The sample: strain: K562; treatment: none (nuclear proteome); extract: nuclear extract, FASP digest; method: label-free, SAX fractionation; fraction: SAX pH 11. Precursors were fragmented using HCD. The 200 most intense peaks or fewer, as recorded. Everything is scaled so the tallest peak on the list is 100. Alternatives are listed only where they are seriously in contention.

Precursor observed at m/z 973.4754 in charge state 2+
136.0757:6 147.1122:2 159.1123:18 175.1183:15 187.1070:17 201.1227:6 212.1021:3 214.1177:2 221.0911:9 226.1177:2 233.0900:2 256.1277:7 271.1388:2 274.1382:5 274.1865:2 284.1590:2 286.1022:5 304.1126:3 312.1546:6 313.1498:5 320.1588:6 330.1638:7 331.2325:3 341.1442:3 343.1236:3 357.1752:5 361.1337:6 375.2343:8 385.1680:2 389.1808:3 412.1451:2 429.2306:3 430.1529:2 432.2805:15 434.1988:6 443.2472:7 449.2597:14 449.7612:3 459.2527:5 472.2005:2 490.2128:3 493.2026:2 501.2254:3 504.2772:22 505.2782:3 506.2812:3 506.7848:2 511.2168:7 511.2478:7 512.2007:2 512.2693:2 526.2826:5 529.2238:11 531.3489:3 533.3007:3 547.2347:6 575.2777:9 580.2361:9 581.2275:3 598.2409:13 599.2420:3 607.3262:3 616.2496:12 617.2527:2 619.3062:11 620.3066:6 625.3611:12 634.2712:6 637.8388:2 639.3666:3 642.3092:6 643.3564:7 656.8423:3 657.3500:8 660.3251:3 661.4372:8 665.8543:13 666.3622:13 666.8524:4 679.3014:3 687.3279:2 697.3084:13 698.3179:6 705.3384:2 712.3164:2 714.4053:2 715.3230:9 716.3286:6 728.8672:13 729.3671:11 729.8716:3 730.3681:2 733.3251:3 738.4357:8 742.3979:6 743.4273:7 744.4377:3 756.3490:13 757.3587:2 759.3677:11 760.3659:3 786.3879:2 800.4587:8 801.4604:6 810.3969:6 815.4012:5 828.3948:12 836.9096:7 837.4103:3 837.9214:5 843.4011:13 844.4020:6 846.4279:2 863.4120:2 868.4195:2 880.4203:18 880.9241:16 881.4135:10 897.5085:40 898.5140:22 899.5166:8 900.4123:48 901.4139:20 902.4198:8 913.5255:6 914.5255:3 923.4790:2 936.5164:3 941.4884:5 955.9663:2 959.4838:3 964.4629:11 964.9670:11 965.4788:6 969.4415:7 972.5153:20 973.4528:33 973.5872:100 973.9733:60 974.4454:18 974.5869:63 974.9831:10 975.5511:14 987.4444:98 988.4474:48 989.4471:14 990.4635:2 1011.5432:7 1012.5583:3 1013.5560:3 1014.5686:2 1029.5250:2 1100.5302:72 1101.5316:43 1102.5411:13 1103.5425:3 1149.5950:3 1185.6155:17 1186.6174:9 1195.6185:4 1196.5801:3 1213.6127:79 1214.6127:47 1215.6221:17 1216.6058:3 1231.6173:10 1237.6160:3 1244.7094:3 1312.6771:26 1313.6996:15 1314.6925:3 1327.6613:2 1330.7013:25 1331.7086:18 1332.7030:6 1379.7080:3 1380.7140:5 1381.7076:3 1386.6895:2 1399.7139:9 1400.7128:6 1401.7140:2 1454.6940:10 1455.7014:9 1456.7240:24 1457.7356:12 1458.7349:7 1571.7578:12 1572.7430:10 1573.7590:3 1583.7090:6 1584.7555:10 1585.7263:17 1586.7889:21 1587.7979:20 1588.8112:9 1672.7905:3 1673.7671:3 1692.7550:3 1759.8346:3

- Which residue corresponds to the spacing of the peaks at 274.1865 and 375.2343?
  Spacing 101.0478 -> threonine (T), residue mass 101.0477.

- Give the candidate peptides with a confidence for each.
  SVSTDGSVLLSGSHDETVR, probability 99%

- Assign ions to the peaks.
  987.4444 y9 | 1213.6127 y11 | 1100.5302 y10 | 900.4123 y8 | 988.4474 y9 M+1 | 1214.6127 y11 M+1 | 1101.5316 y10 M+1 | 1312.6771 y12 | 1456.7240 y14 | 504.2772 y4 | 901.4139 y8 M+1 | 159.1123 a2 | 880.4203 y17^2 | 187.1070 b2 | 1215.6221 y11 M+2 | 880.9241 y17^2 M+1 | 175.1183 y1 | 989.4471 y9 M+2 | 728.8672 y14^2 | 843.4011 y7 | 1102.5411 y10 M+2 | 756.3490 y6 | 828.3948 b9-H2O | 1571.7578 y15 | 1457.7356 y14 M+1 | 616.2496 b7-H2O | 619.3062 y5 | 529.2238 b6-H2O | 964.4629 parent-H2O^2 | 729.3671 y14^2 M+1 | 964.9670 parent-H2O^2 M+1 | 715.3230 b8-H2O | 1399.7139 y13 | 375.2343 y3 | 902.4198 y8 M+2 | 330.1638 internal ETV | 969.4415 y9-H2O | 836.9096 y16^2 | 256.1277 b3-H2O | 1458.7349 y14 M+2 | 844.4020 y7 M+1 | 1400.7128 y13 M+1 | 547.2347 b6 | 312.1546 internal ETV-H2O | 634.2712 b7 | 716.3286 b8-H2O M+1 | 201.1227 internal LS | 620.3066 y5 M+1 | 361.1337 internal STDG | 357.1752 b4-H2O | 274.1382 b3 | 941.4884 b10-H2O | 286.1022 internal STD-H2O | 1195.6185 y11-H2O | 490.2128 b5 | 304.1126 internal STD | 837.4103 y16^2 M+1 | 656.8423 y12^2 | 505.2782 y4 M+1 | 1103.5425 y10 M+3 | 729.8716 y14^2 M+2 | 1759.8346 y17 | 1196.5801 y11-NH3 | 733.3251 b8 | 274.1865 y2 | 846.4279 b9 | 786.3879 y15^2 | 472.2005 b5-H2O | 617.2527 b7-H2O M+1 | 705.3384 a8 | 730.3681 y14^2 M+3 | 1327.6613 b14 | 757.3587 y6 M+1 | 1401.7140 y13 M+2

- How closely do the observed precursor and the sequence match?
  Computed m/z 973.4767, giving -1.3 ppm error.

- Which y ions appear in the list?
  y1, y2, y3, y4, y5, y6, y7, y8, y9, y10, y11, y12, y13, y14, y15, y16 and y17.

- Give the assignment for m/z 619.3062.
  The peak at m/z 619.3062 is y5: the last 5 residues (DETVR), charge 1+.